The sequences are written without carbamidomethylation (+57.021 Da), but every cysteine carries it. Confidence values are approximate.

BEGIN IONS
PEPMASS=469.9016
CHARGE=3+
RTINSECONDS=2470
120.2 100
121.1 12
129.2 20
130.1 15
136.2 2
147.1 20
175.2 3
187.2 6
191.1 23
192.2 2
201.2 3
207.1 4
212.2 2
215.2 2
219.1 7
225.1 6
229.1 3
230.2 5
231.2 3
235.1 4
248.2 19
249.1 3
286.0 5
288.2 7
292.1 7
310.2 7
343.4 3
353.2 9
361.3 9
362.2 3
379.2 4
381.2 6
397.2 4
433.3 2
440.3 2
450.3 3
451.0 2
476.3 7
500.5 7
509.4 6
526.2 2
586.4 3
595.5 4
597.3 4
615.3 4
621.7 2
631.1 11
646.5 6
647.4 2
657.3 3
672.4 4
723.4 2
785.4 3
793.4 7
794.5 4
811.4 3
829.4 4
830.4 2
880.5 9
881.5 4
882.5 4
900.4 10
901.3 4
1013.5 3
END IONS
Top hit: FAGDHTFGVDLTK
Certainty: confident, 99%
Chemical formula: C64H94N16O20
Monoisotopic mass: 1406.6830 Da
Explained intensity: 52%
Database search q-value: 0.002
Fragment matches:
Imm-F	120.2
a2	191.1
y1	147.1
y1-18	129.2
y2	248.2
y12^2 or b12^2	631.1
y8	880.5
y3	361.3
b2	219.1
y4	476.3
y9^2	509.4
y2-18	230.2
y8 isotope	881.5
y3 isotope	362.2

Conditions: The sample under study is from Flavobacterium sp. 316. The peptides result from digestion with trypsin. Instrument = Orbitrap Fusion ETD. Fragments were measured at unit resolution, so match them within 0.5 m/z.